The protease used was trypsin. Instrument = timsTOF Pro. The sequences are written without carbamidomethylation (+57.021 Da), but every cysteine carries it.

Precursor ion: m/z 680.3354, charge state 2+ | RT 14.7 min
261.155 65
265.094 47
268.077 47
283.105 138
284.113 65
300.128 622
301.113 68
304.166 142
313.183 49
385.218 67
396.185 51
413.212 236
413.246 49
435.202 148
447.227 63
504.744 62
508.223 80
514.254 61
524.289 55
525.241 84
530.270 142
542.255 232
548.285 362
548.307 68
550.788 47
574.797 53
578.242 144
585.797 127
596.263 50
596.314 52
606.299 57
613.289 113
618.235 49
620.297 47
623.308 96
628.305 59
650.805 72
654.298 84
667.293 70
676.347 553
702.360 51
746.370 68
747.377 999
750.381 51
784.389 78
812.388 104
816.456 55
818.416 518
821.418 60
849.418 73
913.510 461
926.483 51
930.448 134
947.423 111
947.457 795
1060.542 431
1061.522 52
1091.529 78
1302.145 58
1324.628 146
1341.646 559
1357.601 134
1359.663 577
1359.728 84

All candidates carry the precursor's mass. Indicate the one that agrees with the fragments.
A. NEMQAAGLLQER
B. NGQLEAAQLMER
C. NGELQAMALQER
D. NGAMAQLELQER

B

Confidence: almost certain
Matched peaks:
- 304.166: y2
- 435.202: y3
- 548.285: y4
- 676.347: y5
- 747.377: y6
- 818.416: y7
- 947.457: y8
- 1060.542: y9
- 623.308: y11 2+
- 300.128: b3
- 413.212: b4
- 542.255: b5
- 613.289: b6
- 812.388: b8
- 530.270: y4-H2O
- 585.797: y10-H2O 2+
- 283.105: b3-NH3
- 396.185: b4-NH3
- 596.263: b6-NH3
- 667.293: b7-NH3
- 385.218: a4
- 784.389: a8
- 1359.663: p